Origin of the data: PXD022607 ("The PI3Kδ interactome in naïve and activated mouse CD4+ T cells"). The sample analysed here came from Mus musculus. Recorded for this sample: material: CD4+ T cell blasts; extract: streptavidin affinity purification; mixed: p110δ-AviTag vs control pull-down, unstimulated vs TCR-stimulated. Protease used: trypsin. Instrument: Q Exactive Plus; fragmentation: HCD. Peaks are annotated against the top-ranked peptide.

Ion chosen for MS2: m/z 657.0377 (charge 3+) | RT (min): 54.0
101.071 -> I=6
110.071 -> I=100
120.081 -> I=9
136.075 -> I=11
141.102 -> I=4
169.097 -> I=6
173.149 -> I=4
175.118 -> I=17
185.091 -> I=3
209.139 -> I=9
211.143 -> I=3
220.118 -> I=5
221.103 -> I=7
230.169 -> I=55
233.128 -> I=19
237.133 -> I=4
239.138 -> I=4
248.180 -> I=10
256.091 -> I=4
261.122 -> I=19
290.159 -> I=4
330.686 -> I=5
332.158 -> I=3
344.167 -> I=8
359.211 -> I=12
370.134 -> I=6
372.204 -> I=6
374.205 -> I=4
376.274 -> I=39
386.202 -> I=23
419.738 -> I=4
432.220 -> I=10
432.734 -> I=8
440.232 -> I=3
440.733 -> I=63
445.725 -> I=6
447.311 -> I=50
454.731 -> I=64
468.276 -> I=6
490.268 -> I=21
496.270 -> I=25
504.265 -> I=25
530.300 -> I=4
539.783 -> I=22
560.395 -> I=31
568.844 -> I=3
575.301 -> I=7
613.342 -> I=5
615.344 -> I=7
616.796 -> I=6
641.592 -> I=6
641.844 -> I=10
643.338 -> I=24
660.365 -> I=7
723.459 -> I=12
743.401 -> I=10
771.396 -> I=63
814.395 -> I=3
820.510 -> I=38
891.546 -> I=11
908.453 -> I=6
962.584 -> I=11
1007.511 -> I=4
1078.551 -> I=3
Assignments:
376.274,y1
447.311,y2
560.395,y3
723.459,y4
820.510,y5
891.546,y6
962.584,y7
359.211,b1
496.270,b2
643.338,b3
771.396,b4
386.202,b4++
908.453,b5
454.731,b5++
504.265,b6++
1078.551,b7
539.783,b7++
575.301,b8++
445.725,b5-H2O++
468.276,a2
615.344,a3
743.401,a4
141.102,int. AP-CO
169.097,int. AP
209.139,int. HV-CO
233.128,int. PY-CO
237.133,int. HV
261.122,int. PY
332.158,int. APY
374.205,int. PYI
101.071,immonium Q
110.071,immonium H
120.081,immonium F
136.075,immonium Y
230.169,tag ion
Proposed peptide: [TMT6plex]-EHFQHVAAPYIAK[TMT6plex]
How sure: 0.99
Modifications: a TMT 6/10/11-plex tag on the N-terminus and a TMT 6/10/11-plex tag on K13; Chemical formula: C87[13C]8H143N21[15N]2O22; Error: -3.8 ppm; Share of listed intensity explained: 76%; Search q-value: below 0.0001; Source protein: Activity-dependent neuroprotector homeobox protein (Adnp, Q9Z103); Position in protein: 187-199; Measured neutral mass: 1968.091 Da; Residues the ladder does not order: none